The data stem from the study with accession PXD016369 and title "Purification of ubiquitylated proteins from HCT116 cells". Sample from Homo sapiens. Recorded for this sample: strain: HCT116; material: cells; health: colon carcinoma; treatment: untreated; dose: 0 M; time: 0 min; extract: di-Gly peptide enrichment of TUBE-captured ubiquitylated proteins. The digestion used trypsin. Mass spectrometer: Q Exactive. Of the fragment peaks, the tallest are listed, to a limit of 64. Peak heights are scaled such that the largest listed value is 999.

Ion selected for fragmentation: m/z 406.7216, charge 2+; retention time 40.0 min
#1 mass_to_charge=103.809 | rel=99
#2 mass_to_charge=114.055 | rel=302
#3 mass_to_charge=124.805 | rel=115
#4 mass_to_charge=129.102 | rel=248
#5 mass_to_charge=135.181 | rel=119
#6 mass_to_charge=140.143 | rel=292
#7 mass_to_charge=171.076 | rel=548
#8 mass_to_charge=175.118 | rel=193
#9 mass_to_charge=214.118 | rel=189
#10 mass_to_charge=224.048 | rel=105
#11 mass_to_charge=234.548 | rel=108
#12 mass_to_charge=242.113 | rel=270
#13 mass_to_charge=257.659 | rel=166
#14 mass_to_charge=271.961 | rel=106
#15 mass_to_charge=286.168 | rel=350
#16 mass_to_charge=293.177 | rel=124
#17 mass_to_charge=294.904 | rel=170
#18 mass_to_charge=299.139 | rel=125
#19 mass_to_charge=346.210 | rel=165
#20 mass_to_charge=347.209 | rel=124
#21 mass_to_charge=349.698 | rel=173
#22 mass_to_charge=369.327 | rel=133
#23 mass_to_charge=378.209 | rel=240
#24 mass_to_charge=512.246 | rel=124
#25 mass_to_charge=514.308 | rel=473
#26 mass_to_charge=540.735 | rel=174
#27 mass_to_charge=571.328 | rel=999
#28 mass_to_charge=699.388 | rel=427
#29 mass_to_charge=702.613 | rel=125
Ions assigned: y1 at 175.118; y3 at 514.308; y4 at 571.328; y4^2+ at 286.168; y6 at 699.388; b1 at 114.055; b2 at 171.076; b3 at 242.113; a3 at 214.118
Best candidate: (ac)-AGAGPK(gg)R
Match confidence: near certain, 99%
Modifications: acetylation on the N-terminus and a diglycine remnant of ubiquitin on K6; Molecular formula: C33H57N13O11; Mass error: -1.7 ppm; Matched intensity: 55%; Measured neutral mass: 811.429 Da